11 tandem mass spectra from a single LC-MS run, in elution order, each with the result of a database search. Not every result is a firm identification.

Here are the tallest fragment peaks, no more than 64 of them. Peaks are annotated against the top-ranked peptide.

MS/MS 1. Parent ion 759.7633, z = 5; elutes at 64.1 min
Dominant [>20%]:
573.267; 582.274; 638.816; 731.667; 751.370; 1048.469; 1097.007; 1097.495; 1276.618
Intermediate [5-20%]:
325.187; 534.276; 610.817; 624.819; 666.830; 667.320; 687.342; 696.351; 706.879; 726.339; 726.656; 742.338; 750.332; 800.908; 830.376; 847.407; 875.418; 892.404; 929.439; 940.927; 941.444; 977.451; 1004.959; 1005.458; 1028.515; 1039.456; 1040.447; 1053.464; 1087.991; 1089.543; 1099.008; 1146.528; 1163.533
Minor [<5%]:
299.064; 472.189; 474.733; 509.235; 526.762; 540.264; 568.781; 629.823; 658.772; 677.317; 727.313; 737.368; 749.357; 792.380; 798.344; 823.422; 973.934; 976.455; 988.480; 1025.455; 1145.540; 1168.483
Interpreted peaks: 540.264 = y4, 798.344 = y6, 742.338 = y12++, 940.927 = y16++, 976.455 = y17++, 1004.959 = y18++, 1048.469 = y19++, 1097.007 = y20++, 731.667 = y20+++, 1146.528 = y21++, 847.407 = b8, 474.733 = b9++, 1163.533 = b11, 582.274 = b11++, 1276.618 = b12, 638.816 = b12++, 687.342 = b13++, 751.370 = b14++, 800.908 = b15++, 534.276 = b15+++, 1039.456 = y19-H2O++, 1087.991 = y20-H2O++, 509.235 = b10-H2O++, 1145.540 = b11-H2O, 573.267 = b11-H2O++, 629.823 = b12-H2O++, 792.380 = b15-NH3++, 325.187 = internal PQV, 1005.458 = y18++ isotope
Best match: SDVTHHAVTSQLPQVPSGAGSRPIGEQEEEEYETK as its M+2 isotope, very likely, 90%
Molecular formula: C160H250N46O61
Neutral mass: 3793.780 Da (M+2 peak)

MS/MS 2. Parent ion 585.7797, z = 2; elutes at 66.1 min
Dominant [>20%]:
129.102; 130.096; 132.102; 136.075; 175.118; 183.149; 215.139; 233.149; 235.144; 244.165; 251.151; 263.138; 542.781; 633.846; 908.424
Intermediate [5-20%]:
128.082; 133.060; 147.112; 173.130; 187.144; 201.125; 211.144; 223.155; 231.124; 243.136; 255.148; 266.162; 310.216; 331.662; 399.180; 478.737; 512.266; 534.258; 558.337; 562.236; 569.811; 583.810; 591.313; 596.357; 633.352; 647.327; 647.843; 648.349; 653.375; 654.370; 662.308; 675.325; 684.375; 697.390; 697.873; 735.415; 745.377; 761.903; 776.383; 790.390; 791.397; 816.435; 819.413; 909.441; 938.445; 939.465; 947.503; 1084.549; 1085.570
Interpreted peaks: no ion series assigned
Best match: unknown
Neutral mass: 1169.545 Da

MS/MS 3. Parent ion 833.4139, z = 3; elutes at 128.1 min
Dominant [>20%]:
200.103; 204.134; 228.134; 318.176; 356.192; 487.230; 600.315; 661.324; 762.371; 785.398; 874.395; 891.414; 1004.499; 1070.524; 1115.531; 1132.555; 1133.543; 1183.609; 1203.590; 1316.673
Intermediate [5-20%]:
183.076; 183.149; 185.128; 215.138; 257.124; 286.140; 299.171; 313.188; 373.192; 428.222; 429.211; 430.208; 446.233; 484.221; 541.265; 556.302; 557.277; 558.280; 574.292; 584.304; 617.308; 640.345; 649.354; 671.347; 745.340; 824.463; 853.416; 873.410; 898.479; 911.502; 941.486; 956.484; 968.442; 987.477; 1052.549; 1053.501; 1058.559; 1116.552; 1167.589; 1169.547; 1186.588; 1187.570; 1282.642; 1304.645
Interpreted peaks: no ion series assigned
Best match: no peptide assigned
Neutral mass: 2497.220 Da

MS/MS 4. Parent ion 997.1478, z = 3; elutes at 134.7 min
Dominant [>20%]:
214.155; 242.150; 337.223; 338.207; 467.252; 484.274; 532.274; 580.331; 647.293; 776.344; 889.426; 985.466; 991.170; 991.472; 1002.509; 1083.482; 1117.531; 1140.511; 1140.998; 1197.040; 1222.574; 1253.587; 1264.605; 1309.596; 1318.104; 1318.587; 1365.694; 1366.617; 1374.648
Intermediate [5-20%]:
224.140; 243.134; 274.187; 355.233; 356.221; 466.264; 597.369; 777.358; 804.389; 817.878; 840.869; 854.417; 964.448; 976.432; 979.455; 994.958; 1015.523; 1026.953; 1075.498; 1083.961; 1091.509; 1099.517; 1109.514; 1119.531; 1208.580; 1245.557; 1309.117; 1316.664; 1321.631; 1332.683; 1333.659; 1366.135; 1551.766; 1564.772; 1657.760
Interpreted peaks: 274.187 = y2, 532.274 = y4, 647.293 = y5, 776.344 = y6, 889.426 = y7, 1002.509 = y8, 1117.531 = y9, 1264.605 = y10, 1657.760 = y13, 1083.482 = y18++, 1140.511 = y19++, 1197.040 = y20++, 1253.587 = y21++, 1318.104 = y22++, 1374.648 = y23++, 242.150 = b2, 355.233 = b3, 484.274 = b4, 597.369 = b5, 1332.683 = b12, 1099.517 = y9-H2O, 1309.596 = y22-NH3++, 1366.135 = y23-NH3++, 224.140 = b2-H2O, 337.223 = b3-H2O, 338.207 = b3-NH3, 466.264 = b4-H2O, 467.252 = b4-NH3, 580.331 = b5-NH3, 214.155 = a2, 991.472 = parent-NH3+++, 243.134 = internal LE, 356.221 = internal ILE
Best match: QILEILNNTGVDYETFDILEDEEVR + a sodium ion in place of a proton (+21.982 Da) (site open), very likely, 90%
Source protein: Glutaredoxin-3 (Glrx3, A0A8C2MFP7)
Neutral mass: 2988.422 Da

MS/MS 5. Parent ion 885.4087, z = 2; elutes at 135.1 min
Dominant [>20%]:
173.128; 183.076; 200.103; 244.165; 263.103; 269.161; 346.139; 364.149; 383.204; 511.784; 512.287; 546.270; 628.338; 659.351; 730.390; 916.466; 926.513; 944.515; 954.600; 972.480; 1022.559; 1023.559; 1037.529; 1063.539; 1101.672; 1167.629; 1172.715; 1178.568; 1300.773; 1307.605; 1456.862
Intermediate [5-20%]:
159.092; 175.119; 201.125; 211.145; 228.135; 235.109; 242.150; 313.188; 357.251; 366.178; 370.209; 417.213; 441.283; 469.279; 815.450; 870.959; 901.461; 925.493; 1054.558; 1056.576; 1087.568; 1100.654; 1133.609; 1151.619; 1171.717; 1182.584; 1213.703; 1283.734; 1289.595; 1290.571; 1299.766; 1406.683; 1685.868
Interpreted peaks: 269.161 = y2, 383.204 = y3, 546.270 = y4, 659.351 = y5, 730.390 = y6, 916.466 = y7, 1063.539 = y8, 1178.568 = y9, 1307.605 = y10, 1406.683 = y11, 263.103 = b2, 364.149 = b3, 366.178 = y3-NH3, 1289.595 = y10-H2O, 1290.571 = y10-NH3, 346.139 = b3-H2O, 235.109 = a2, 159.092 = imm. W
Best match: FDTVEDFWALYNHI, near certain, 99%
Molecular formula: C85H112N18O24
Neutral mass: 1768.803 Da
Specificity: one end was not made by the enzyme

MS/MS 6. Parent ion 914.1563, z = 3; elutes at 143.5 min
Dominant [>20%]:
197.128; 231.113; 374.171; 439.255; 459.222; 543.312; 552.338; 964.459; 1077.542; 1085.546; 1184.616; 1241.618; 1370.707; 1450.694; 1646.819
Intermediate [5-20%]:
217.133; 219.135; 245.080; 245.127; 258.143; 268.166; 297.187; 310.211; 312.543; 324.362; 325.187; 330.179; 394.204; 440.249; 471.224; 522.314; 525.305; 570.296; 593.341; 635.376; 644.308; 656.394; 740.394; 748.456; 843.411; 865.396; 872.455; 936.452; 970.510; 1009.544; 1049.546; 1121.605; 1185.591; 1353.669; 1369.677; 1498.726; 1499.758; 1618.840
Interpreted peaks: 219.135 = y2, 543.312 = y6, 656.394 = y7, 865.396 = b7, 964.459 = b8, 1077.542 = b9, 1450.694 = b12, 1646.819 = b14, 872.455 = b15++, 258.143 = y3-H2O, 525.305 = y6-H2O, 1049.546 = a9, 1618.840 = a14, 268.166 = internal IPG, 310.211 = internal VLP, 325.187 = internal PGIG, 374.171 = internal PFE, 439.255 = internal PVLE, 471.224 = internal PFEP, 552.338 = internal PVLEI, 570.296 = internal PFEPV, 635.376 = internal PVPVLE
Best match: YGIRDEMVLPFEPVPVLEIPGIGSL, very likely, 90%
Molecular formula: C128H202N28O36S
Neutral mass: 2739.447 Da
Specificity: one end was not made by the enzyme

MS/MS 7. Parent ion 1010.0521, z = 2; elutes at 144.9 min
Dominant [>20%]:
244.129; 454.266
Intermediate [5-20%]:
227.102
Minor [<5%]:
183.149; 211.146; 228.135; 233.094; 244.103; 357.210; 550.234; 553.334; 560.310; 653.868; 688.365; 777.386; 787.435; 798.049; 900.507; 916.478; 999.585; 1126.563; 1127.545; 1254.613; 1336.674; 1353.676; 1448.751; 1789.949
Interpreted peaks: 244.129 = y2, 357.210 = y3, 454.266 = y4, 553.334 = y5, 777.386 = b7, 1126.563 = b10, 1254.613 = b11, 1353.676 = b12, 227.102 = y2-NH3, 550.234 = b5-NH3, 1336.674 = b12-NH3, 1448.751 = b13-H2O, 228.135 = internal VQ, 560.310 = internal PLSYV, 688.365 = internal PLSYVQ
Best match: QSGFFPLSYVQVLVPLPQ, very likely, 90%
Molecular formula: C98H147N21O25
Neutral mass: 2018.090 Da
Specificity: one end was not made by the enzyme

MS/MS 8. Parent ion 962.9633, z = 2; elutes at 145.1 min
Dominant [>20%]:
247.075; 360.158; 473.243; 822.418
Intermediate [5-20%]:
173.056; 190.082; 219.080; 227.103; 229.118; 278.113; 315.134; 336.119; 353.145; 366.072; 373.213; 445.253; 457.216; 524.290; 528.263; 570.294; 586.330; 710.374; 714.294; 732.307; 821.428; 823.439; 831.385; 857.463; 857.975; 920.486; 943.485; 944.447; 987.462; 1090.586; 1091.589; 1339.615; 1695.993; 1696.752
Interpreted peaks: 190.082 = y2, 353.145 = y3, 1339.615 = y13, 247.075 = b2, 360.158 = b3, 473.243 = b4, 586.330 = b5, 173.056 = y2-NH3, 336.119 = y3-NH3, 219.080 = a2, 227.103 = internal PE, 278.113 = internal YN
Best match: DMIILPEMVGSMVGVYNG, very likely, 90%
Molecular formula: C84H137N19O26S3
Neutral mass: 1923.912 Da
Specificity: one end was not made by the enzyme

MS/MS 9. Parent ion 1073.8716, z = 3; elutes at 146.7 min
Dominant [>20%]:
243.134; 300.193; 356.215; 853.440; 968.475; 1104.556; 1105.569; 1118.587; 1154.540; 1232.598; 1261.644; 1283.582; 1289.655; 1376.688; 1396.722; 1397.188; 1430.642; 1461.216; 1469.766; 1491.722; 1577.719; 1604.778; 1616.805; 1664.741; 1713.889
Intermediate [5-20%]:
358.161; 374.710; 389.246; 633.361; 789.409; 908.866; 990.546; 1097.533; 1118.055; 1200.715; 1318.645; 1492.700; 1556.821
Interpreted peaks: 389.246 = y3, 633.361 = y5, 1104.556 = y9, 1232.598 = y21++, 300.193 = b3, 1469.766 = b13, 1616.805 = b14, 853.440 = b8-H2O, 968.475 = b9-H2O, 1105.569 = y9 isotope
Best match: SVIEDVIN[Deamidated]DVRDIFLDDGVDEQVLMELK, toss-up, 45%; SVIEDVINDVRDIFLDDGVDEQ[Deamidated]VLMELK, long shot, 20%
Localization is not certain.
Neutral mass: 3218.593 Da

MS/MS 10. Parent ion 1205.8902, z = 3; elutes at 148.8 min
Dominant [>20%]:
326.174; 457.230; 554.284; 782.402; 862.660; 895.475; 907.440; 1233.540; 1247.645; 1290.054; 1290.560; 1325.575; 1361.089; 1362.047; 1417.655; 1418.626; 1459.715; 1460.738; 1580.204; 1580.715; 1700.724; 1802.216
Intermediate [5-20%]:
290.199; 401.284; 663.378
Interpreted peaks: 401.284 = y3, 663.378 = y5, 907.440 = y7, 1247.645 = y10, 1459.715 = y12, 1233.540 = y20++, 1290.054 = y21++, 1325.575 = y22++, 1361.089 = y23++, 1417.655 = y24++, 1580.204 = y27++, 457.230 = b4, 554.284 = b5, 782.402 = b7, 895.475 = b8, 1290.560 = y21++ isotope, 1580.715 = y27++ isotope
Best match: LDLDPDIIAALDDDFDFDDPDNLLEDDFILR with a sodium ion in place of a proton (+21.982 Da); the site is not settled, toss-up, 40%
Neutral mass: 3614.649 Da

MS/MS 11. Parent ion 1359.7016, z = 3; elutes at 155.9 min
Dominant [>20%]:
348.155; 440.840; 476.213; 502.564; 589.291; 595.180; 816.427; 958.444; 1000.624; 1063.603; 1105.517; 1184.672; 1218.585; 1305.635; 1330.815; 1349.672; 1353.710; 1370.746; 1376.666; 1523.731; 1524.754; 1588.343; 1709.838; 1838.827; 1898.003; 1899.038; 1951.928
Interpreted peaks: no ion series assigned
Best match: no reliable match
Neutral mass: 4076.083 Da

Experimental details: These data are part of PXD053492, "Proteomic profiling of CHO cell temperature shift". Source species: Cricetulus griseus. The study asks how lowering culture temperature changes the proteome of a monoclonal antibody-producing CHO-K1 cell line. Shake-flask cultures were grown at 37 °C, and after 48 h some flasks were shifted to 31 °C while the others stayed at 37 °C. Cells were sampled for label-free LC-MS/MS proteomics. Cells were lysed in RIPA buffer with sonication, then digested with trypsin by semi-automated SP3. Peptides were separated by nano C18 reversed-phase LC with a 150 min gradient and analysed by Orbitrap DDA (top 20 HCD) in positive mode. The sample: strain: CHO-K1 (monoclonal antibody producing); material: cells; medium: SFM-II; treatment: 37 °C (no shift). Protease used: trypsin. Instrument: Orbitrap Eclipse, HCD.